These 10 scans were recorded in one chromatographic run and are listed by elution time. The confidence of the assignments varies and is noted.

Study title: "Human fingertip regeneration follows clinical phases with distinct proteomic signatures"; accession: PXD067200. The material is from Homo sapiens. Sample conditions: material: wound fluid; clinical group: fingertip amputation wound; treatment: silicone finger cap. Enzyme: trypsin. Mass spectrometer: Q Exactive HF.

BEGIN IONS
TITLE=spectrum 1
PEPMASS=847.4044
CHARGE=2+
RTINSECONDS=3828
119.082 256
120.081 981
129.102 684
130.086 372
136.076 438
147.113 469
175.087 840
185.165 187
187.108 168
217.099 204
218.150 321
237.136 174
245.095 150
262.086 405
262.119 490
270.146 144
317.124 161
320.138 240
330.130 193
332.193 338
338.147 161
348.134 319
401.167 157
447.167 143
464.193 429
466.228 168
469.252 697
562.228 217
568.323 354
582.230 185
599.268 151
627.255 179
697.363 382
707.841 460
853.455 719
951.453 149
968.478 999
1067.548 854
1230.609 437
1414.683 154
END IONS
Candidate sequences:
  FNW[Oxidation]YVDGVEVHNAK, probable, 90%
Formula: C78H108N20O23 | Theoretical neutral mass: 1692.7896 Da | Cleavages seen: 11 of 13
What each peak is:
147.113: y1
218.150: y2
332.193: y3
469.252: y4
568.323: y5
697.363: y6
853.455: y8
968.478: y9
1067.548: y10
1230.609: y11
262.119: b2
464.193: b3
627.255: b4
129.102: y1-H2O
130.086: y1-NH3
951.453: y9-NH3
1414.683: y12-H2O
707.841: y12-H2O(2+)
245.095: b2-NH3
447.167: b3-NH3
237.136: int(VH)
317.124: int(NW[Oxidation])
401.167: int(DGVE)
120.081: imm(F)
136.076: imm(Y)

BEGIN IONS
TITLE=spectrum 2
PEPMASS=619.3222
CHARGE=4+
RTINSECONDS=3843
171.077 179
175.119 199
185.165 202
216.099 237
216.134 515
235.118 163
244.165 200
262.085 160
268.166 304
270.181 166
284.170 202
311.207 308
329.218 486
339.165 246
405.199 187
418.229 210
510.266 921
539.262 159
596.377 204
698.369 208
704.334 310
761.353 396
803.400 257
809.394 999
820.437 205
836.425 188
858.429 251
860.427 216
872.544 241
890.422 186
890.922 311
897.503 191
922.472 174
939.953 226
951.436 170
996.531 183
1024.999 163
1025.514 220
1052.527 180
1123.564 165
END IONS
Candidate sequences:
  SKLPGIVAE[Carbamidomethyl]GRDDLYVSDAFHK, unlikely, 10%
  SKLPGIVAEGRDD[Carbamidomethyl]LYVSDAFHK, unlikely, 10%
  SKLPGIVAEGRD[Carbamidomethyl]DLYVSDAFHK, unlikely, 10%
Same sequence; the site is what is uncertain.
What each peak is, taking the likeliest candidate:
284.170: y2
704.334: y6
803.400: y7
890.422: y15(2+)
939.953: y16(2+)
1024.999: y18(2+)
216.134: b2
329.218: b3
596.377: b6
698.369: b13(2+)
836.425: b15(2+)
311.207: b3-H2O
268.166: int(LPG)
270.181: int(GIV)
890.922: y15(2+) isotope

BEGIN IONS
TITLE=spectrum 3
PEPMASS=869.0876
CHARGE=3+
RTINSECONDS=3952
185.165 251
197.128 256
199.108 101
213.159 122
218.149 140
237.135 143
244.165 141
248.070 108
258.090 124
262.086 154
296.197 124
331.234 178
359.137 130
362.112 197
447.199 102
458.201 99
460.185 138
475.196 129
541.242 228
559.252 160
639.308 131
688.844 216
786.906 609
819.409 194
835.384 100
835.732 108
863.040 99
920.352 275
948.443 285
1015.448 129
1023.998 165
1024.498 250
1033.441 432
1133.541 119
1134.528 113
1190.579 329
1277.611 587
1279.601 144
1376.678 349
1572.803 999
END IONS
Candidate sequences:
  TPC[Carbamidomethyl]TVSC[Carbamidomethyl]NIPVVSGK[Carbamidomethyl]EC[Carbamidomethyl]EEIIR, likely, 75%
What each peak is:
948.443: y7
1190.579: y9
1277.611: y10
639.308: y10(2+)
1376.678: y11
688.844: y11(2+)
1572.803: y13
786.906: y13(2+)
1023.998: y17(2+)
199.108: b2
359.137: b3
460.185: b4
559.252: b5
920.352: b8
1033.441: b9
541.242: b5-H2O
197.128: int(PV)
248.070: int(SC[Carbamidomethyl])
258.090: int(PC[Carbamidomethyl])
262.086: int(C[Carbamidomethyl]T)
296.197: int(PVV)
362.112: int(SC[Carbamidomethyl]N)
475.196: int(K[Carbamidomethyl]EC[Carbamidomethyl])
1024.498: y17(2+) isotope

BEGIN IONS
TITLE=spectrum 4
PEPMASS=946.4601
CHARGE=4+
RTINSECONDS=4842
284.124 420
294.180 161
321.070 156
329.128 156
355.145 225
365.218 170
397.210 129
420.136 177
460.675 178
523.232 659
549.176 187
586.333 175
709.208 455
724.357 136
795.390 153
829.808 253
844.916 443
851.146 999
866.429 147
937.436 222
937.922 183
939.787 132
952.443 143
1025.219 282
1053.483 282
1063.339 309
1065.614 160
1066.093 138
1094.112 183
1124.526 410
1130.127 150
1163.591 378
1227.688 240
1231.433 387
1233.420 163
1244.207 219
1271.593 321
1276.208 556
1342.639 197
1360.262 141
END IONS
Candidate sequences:
  C[Carbamidomethyl]C[Carbamidomethyl]VEC[Carbamidomethyl]PPC[Carbamidomethyl]PAPPVAGPSVFLFPPKPK[Carboxymethyl]DTLMISR, unlikely, 20%
  C[Carbamidomethyl]C[Carbamidomethyl]VEC[Carbamidomethyl]PPC[Carbamidomethyl]PAPPVAGPSVFLFPPK[Carboxymethyl]PKDTLMISR, unlikely, 15%
Same sequence; the site is what is uncertain.
What each peak is, taking the likeliest candidate:
1066.093: y18(2+)
1130.127: y20(2+)
321.070: b2
420.136: b3
549.176: b4
709.208: b5
1063.339: b8
1231.433: b10

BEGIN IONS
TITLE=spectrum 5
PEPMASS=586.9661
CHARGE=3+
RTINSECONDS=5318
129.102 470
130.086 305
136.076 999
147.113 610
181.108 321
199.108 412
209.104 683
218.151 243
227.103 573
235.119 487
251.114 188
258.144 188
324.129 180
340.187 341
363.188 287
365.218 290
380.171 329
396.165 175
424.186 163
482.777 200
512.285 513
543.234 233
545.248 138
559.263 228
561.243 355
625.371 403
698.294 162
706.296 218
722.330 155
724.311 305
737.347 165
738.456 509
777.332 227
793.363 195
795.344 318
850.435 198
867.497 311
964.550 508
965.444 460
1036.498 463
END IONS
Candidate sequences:
  H[Oxidation]PYFYAPELLFFAK, possible, 45%
  HP[Oxidation]YFYAPELLFFAK, unlikely, 25%
Same sequence; the site is what is uncertain.
What each peak is, taking the likeliest candidate:
147.113: y1
218.151: y2
365.218: y3
512.285: y4
625.371: y5
738.456: y6
867.497: y7
964.550: y8
482.777: y8(2+)
251.114: b2
561.243: b4
724.311: b5
795.344: b6
129.102: y1-H2O
130.086: y1-NH3
396.165: b3-H2O
543.234: b4-H2O
706.296: b5-H2O
777.332: b6-H2O
199.108: int(PE-CO)
227.103: int(PE)
340.187: int(PEL)
136.076: imm(Y)

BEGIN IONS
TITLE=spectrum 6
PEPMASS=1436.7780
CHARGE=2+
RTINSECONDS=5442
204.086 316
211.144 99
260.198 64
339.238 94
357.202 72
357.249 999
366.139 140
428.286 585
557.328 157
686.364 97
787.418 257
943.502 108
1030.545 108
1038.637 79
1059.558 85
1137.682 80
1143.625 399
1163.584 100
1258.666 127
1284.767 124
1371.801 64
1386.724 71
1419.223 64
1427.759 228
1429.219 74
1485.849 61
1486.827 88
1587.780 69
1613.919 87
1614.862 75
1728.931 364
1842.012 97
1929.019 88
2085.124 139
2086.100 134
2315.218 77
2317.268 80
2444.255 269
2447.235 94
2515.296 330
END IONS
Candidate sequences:
  SVLGQLGITK[Acetyl]VFSNGADLSGVTEEAPLK, unlikely, 25%
  [Acetyl]-SVLGQLGITKVFSNGADLSGVTEEAPLK, unlikely, 5%
Same sequence; the site is what is uncertain.
What each peak is, taking the likeliest candidate:
260.198: y2
357.249: y3
428.286: y4
557.328: y5
686.364: y6
787.418: y7
943.502: y9
1030.545: y10
1143.625: y11
1258.666: y12
1386.724: y14
1587.780: y16
1486.827: b14
1614.862: b16
2086.100: b21
339.238: y3-H2O
1427.759: p-H2O(2+)
211.144: int(PL)

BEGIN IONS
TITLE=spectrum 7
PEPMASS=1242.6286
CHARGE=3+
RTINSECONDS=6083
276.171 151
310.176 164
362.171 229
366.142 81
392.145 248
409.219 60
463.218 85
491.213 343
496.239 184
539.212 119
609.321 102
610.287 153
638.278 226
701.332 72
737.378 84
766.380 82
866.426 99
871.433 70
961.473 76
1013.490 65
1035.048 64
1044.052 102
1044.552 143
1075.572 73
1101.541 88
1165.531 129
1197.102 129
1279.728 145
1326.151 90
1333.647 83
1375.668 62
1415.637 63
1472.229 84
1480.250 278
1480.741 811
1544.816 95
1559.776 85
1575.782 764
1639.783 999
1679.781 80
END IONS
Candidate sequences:
  VFDEFKPLVEEPQNLIK[Trimethyl]QNC[Carbamidomethyl]ELFEQLGEYK, unlikely, 35%
What each peak is:
310.176: y2
496.239: y4
609.321: y5
737.378: y6
866.426: y7
1013.490: y8
1415.637: y11
1197.102: y19(2+)
1326.151: y21(2+)
1375.668: y22(2+)
1480.741: y24(2+)
1544.816: y25(2+)
362.171: b3
491.213: b4
638.278: b5
766.380: b6
1075.572: b9
1333.647: b11
1472.229: y24-NH3(2+)
463.218: a4
610.287: a5
276.171: int(FK)
392.145: int(FDE)
539.212: int(FDEF)

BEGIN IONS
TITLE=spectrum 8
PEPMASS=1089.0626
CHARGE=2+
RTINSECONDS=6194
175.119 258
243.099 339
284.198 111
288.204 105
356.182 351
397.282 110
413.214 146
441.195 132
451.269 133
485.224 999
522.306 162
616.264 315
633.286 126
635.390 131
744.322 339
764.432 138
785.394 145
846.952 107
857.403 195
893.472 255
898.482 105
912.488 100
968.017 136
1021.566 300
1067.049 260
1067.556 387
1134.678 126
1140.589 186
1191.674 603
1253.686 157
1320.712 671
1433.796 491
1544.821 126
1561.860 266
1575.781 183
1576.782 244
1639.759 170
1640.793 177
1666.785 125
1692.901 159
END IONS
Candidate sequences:
  [Delta:H(2)C(2)]-TDLEMQIEGLKEELAYLR, probable, 90%
Theoretical neutral mass: 2176.1086 Da | Cleavages seen: 15 of 17 | Taxon: Homo sapiens
What each peak is:
175.119: y1
288.204: y2
451.269: y3
522.306: y4
635.390: y5
764.432: y6
893.472: y7
1021.566: y8
1191.674: y10
1320.712: y11
1433.796: y12
1561.860: y13
1692.901: y14
846.952: y14(2+)
968.017: y16(2+)
243.099: b2
356.182: b3
485.224: b4
616.264: b5
744.322: b6
857.403: b7
1544.821: y13-NH3

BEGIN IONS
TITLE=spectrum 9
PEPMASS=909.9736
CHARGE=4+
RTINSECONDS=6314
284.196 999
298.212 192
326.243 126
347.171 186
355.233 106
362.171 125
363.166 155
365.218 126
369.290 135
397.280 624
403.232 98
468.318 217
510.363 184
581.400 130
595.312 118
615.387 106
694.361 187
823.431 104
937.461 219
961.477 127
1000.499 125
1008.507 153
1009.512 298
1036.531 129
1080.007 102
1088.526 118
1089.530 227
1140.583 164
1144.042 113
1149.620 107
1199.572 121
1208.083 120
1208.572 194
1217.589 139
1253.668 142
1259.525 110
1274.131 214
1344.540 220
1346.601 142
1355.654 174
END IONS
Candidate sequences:
  ALVLIAFAQYLQQC[Carbamidomethyl]PFEDH[Oxidation]VKLVNEVTEFAK, possible, 45%
  ALVLIAFAQYLQQC[Carbamidomethyl]P[Oxidation]FEDHVKLVNEVTEFAK, unlikely, 20%
Same sequence; the site is what is uncertain.
What each peak is, taking the likeliest candidate:
365.218: y3
595.312: y5
937.461: y8
1036.531: y9
1149.620: y10
1009.512: y17(2+)
1089.530: y18(2+)
1217.589: y20(2+)
1274.131: y21(2+)
1355.654: y22(2+)
284.196: b3
397.280: b4
510.363: b5
581.400: b6
1140.583: b29(3+)
1208.572: y20-H2O(2+)
298.212: int(LIA)
326.243: int(LVL)
347.171: int(FAQ)
363.166: int(AQY)
403.232: int(IAFA)

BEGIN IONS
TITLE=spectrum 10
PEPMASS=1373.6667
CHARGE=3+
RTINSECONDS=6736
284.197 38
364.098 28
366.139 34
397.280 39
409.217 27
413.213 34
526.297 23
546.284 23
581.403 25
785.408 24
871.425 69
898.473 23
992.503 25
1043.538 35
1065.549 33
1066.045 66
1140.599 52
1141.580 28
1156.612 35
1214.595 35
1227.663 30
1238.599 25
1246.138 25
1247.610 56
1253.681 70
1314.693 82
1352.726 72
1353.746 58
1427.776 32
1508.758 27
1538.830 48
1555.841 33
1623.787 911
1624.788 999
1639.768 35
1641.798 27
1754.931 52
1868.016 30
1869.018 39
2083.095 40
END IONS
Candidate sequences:
  YC[Carbamidomethyl]VQLSQIQGLIGSVEEQLAQLRC[Carbamidomethyl]EM[Oxidation]EQQNQEYK selected as M+3, unlikely, 30%
What each peak is:
992.503: b8